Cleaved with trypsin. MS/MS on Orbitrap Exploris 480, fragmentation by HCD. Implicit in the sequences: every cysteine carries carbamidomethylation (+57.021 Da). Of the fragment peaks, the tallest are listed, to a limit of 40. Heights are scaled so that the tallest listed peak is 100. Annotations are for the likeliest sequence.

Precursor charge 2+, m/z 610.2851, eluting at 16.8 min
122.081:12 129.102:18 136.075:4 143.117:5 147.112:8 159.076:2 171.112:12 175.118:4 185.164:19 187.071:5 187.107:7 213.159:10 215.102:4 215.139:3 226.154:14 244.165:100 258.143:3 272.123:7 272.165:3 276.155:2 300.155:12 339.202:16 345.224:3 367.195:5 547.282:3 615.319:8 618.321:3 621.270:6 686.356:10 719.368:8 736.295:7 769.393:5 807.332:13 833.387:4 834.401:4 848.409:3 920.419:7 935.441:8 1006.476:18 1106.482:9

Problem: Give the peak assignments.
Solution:
129.102 → y1-H2O+
143.117 → a2+
147.112 → y1+
171.112 → b2+
258.143 → y2-H2O+
276.155 → y2+
300.155 → b3+
621.270 → y5+
736.295 → y6+
807.332 → y7+
920.419 → y8+
1106.482 → y10+

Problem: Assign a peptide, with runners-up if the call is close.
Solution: LGELADSEEEK
Certainty: confident
Alternative assignments: none
Probably co-isolated: DVGLM(ox)AGASQPR, charge 2, m/z 609.30; its peaks: y1+ 175.118, b2+ 215.102, b3+ 272.123, y6+ 615.319, y7+ 686.356, y8+ 833.387